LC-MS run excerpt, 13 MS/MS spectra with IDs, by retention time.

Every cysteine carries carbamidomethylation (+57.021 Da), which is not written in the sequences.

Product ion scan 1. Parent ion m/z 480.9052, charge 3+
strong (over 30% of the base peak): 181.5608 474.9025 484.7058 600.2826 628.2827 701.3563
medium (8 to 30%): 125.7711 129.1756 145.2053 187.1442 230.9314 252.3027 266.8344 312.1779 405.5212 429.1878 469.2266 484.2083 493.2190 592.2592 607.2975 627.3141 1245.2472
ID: QLTIQHQQECR, highly likely
Precursor error: -0.1 ppm | Backbone bonds with an ion: 4 of 10 | Organism: Mus musculus | Neutral mass: 1439.694 Da
Matched peaks: {"y4": 592.2592, "y6(2+)": 429.1878, "y7(2+)": 493.2190, "y9(2+)": 600.2826, "y7-H2O(2+)": 484.2083, "y7-NH3(2+)": 484.7058, "parent-H2O(3+)": 474.9025}

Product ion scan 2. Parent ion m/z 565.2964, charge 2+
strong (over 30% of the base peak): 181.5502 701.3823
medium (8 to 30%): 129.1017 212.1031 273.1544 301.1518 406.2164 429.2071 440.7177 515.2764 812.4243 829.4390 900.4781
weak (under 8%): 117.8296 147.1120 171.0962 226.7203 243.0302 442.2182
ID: ASAAQPDSVGVK, highly likely
Precursor error: +0.7 ppm | Backbone bonds with an ion: 4 of 11 | Organism: Mus musculus | Neutral mass: 1128.578 Da
Matched peaks: {"y1": 147.1120, "y7": 701.3823, "y8": 829.4390, "y9": 900.4781, "b4": 301.1518, "b5": 429.2071, "y1-H2O": 129.1017, "y8-NH3": 812.4243, "y8-H2O(2+)": 406.2164, "b3-H2O": 212.1031, "a4": 273.1544}

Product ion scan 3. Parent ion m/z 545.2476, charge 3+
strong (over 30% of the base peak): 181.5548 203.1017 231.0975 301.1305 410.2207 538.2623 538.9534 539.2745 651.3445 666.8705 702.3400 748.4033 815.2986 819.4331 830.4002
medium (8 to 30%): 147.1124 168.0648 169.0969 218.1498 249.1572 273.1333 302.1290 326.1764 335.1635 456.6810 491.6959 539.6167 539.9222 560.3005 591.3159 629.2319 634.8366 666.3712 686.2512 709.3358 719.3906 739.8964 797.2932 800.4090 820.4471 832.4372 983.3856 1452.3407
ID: HTM[Oxidation]NEGEPAIYAER, highly likely
Precursor error: +0.5 ppm | Backbone bonds with an ion: 6 of 13 | Organism: Mus musculus | Neutral mass: 1632.721 Da
Matched peaks: {"y4": 538.2623, "y5": 651.3445, "y5(2+)": 326.1764, "y7": 819.4331, "y7(2+)": 410.2207, "b5": 629.2319, "b6": 686.2512, "b7": 815.2986, "b8(2+)": 456.6810, "b9": 983.3856, "b7-H2O": 797.2932}

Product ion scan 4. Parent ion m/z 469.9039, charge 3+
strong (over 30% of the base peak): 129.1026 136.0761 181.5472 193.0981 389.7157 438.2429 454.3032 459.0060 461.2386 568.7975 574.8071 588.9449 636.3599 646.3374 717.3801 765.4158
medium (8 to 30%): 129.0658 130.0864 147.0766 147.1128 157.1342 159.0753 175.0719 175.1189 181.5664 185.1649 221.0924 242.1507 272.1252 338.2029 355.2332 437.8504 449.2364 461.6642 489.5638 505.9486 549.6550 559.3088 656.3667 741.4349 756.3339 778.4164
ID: IQIQHASPENDR, highly likely
Precursor error: -0.3 ppm | Backbone bonds with an ion: 5 of 11 | Organism: Mus musculus | Neutral mass: 1406.690 Da
Matched peaks: {"y1": 175.1189, "b2": 242.1507, "b3": 355.2332, "b7": 778.4164, "b7(2+)": 389.7157, "b8(2+)": 438.2429, "b3-NH3": 338.2029}

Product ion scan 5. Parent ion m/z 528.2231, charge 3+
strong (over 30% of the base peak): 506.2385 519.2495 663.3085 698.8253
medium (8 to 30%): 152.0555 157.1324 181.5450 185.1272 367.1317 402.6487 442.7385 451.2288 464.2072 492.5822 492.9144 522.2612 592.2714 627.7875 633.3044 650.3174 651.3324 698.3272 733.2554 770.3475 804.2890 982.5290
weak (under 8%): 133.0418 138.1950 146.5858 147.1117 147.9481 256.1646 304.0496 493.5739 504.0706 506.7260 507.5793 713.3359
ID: CRDADDAEQAFER, highly likely
Precursor error: -0.2 ppm | Backbone bonds with an ion: 5 of 12 | Organism: Mus musculus | Neutral mass: 1581.647 Da
Matched peaks: {"y3": 451.2288, "y4": 522.2612, "y5": 650.3174, "b6": 733.2554, "b6(2+)": 367.1317, "b7": 804.2890, "b7(2+)": 402.6487, "y5-NH3": 633.3044, "a1": 133.0418}

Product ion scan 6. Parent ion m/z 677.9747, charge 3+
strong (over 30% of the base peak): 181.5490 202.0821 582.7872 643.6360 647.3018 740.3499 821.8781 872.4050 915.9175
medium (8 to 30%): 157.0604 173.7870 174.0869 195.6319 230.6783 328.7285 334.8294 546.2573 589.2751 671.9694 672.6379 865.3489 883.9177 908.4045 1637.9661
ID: NSSTYWEGKADM[Oxidation]ETLQR, highly likely
Precursor error: +0.9 ppm | Backbone bonds with an ion: 7 of 16 | Organism: Mus musculus | Neutral mass: 2030.902 Da
Matched peaks: {"y7": 908.4045, "y10(2+)": 582.7872, "y11(2+)": 647.3018, "y12(2+)": 740.3499, "y13(2+)": 821.8781, "y14(2+)": 872.4050, "y15(2+)": 915.9175, "b2": 202.0821, "y15-CH4SO(2+)": 883.9177, "a2": 174.0869, "parent-H2O(3+)": 671.9694}

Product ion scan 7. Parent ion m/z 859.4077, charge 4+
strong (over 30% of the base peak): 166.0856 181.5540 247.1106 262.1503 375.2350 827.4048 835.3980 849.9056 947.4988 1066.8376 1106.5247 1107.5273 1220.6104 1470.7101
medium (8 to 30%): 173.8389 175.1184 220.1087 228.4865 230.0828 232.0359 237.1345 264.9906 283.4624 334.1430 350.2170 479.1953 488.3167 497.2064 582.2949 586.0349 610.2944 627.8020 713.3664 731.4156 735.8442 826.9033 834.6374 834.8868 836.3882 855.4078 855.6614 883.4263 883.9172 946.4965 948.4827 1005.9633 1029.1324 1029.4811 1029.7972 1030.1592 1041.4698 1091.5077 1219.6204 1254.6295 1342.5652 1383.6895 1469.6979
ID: VHLEESNLSYREPDPEDAVGGSGEAEEHLIR, highly likely
Precursor error: -0.2 ppm | Backbone bonds with an ion: 9 of 30 | Organism: Mus musculus | Neutral mass: 3433.602 Da
Matched peaks: {"y1": 175.1184, "y12": 1254.6295, "y12(2+)": 627.8020, "y16(2+)": 834.8868, "y17(2+)": 883.4263, "y28(3+)": 1029.1324, "y29(3+)": 1066.8376, "y30(4+)": 834.6374, "b2": 237.1345, "b3": 350.2170, "b14(2+)": 835.3980, "b15(2+)": 883.9172, "b17(2+)": 1005.9633, "b18(2+)": 1041.4698, "y27-H2O(2+)": 1469.6979}

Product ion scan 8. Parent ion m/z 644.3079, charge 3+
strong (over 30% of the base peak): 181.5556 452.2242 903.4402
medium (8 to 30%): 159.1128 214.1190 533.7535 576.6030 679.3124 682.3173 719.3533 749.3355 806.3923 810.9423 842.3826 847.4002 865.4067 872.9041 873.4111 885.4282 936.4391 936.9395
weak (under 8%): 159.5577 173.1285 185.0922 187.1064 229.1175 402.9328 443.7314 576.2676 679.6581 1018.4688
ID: SVPM[Oxidation]STVFYPSDGVATEK, highly likely
Precursor error: -0.6 ppm | Backbone bonds with an ion: 5 of 17 | Organism: Mus musculus | Neutral mass: 1929.902 Da
Matched peaks: {"y7": 719.3533, "y8": 806.3923, "y9": 903.4402, "y9(2+)": 452.2242, "y10(2+)": 533.7535, "y16(2+)": 872.9041, "b2": 187.1064, "b8": 865.4067, "y9-H2O": 885.4282, "b8-H2O": 847.4002, "a2": 159.1128, "int PS": 185.0922, "int PM[Oxidation]STVF": 679.3124, "y16(2+) M+1": 873.4111}

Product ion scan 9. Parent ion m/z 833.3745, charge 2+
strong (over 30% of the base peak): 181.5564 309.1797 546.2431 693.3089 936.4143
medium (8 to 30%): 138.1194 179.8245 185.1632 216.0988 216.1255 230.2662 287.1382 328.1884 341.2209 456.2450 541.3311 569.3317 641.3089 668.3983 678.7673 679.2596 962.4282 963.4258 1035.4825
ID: NTATNEVGWFPCNR, highly likely
Precursor error: -1.3 ppm | Backbone bonds with an ion: 6 of 13 | Organism: Mus musculus | Neutral mass: 1664.734 Da
Matched peaks: {"y4": 546.2431, "y5": 693.3089, "y7": 936.4143, "y8": 1035.4825, "b2": 216.0988, "b3": 287.1382}

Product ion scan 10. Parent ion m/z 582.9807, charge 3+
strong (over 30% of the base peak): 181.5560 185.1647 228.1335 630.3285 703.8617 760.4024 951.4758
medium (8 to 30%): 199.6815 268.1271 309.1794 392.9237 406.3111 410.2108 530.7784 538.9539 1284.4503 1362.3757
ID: AGVLFAEDQAKDLLEK, highly likely
Precursor error: +0.2 ppm | Backbone bonds with an ion: 4 of 15 | Organism: Mus musculus | Neutral mass: 1745.920 Da
Matched peaks: {"y5(2+)": 309.1794, "y11(2+)": 630.3285, "y12(2+)": 703.8617, "y13(2+)": 760.4024, "b3": 228.1335}

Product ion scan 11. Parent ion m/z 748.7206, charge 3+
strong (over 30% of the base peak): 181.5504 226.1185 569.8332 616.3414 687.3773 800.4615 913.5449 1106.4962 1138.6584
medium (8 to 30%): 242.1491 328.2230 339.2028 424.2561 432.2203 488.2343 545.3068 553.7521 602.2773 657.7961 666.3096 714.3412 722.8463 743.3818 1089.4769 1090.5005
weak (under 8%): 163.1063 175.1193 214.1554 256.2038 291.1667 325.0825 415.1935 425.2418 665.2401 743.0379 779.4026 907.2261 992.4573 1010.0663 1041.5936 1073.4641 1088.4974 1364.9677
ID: QLTVQM[Oxidation]M[Oxidation]QNPQILAALQER, almost certain
Precursor error: -0.1 ppm | Backbone bonds with an ion: 11 of 18 | Organism: Mus musculus | Neutral mass: 2243.140 Da
Matched peaks: {"y1": 175.1193, "y3": 432.2203, "y4": 545.3068, "y5": 616.3414, "y6": 687.3773, "y7": 800.4615, "y8": 913.5449, "y9": 1041.5936, "y10": 1138.6584, "y10(2+)": 569.8332, "b2": 242.1491, "b8": 992.4573, "b9": 1106.4962, "y3-NH3": 415.1935, "b4-H2O": 424.2561, "b4-NH3": 425.2418, "b9-H2O": 1088.4974, "b9-NH3": 1089.4769, "a2": 214.1554, "parent-NH3(3+)": 743.0379, "int PQ": 226.1185, "int PQI": 339.2028}

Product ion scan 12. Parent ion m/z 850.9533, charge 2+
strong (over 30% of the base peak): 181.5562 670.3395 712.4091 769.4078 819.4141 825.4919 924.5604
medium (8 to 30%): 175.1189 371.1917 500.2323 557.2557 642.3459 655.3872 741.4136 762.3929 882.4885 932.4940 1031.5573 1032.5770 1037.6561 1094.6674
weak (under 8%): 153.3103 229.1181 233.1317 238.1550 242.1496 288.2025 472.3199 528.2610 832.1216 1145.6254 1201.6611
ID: EVDRLGVMTLPSDLR, highly likely
Precursor error: -0.4 ppm | Backbone bonds with an ion: 6 of 14 | Organism: Mus musculus | Neutral mass: 1699.892 Da
Matched peaks: {"y1": 175.1189, "y2": 288.2025, "y8": 932.4940, "y9": 1031.5573, "y11": 1201.6611, "b2": 229.1181}

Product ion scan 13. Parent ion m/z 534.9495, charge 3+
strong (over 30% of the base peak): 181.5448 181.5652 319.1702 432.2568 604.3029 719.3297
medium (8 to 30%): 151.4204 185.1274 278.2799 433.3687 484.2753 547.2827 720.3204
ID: LAVEALSSLDGDLSGR, highly likely
Precursor error: +0.4 ppm | Backbone bonds with an ion: 7 of 15 | Organism: Mus musculus | Neutral mass: 1601.827 Da
Matched peaks: {"y3": 319.1702, "y4": 432.2568, "y5": 547.2827, "y6": 604.3029, "y7": 719.3297, "b2": 185.1274, "b5": 484.2753}

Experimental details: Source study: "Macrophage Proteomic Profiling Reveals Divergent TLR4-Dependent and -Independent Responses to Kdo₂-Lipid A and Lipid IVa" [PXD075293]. Sampled organism(s): Mus musculus. Immortalized mouse bone-marrow-derived macrophages were stimulated with hexa-acylated Kdo2-lipid A or tetra-acylated lipid IVa extracellularly, by transfection, or by Pam3CSK4 priming followed by transfection (non-canonical inflammasome stimulation), and profiled by label-free proteomics. These runs are a pilot comparing acyloxyacyl hydrolase (AOAH) knockout and wild-type macrophages under double stimulation with Kdo2-lipid A. Sample details: strain: immortalized bone-marrow-derived macrophages (iBMDM); material: cells; genotype: AOAH knockout; treatment: Pam3CSK4 priming then transfected Kdo2-lipid A (double stimulation); time: 6 h priming then 24 h transfection. The proteins had been digested by trypsin. Recorded with HCD fragmentation (instrument: LTQ Orbitrap Elite).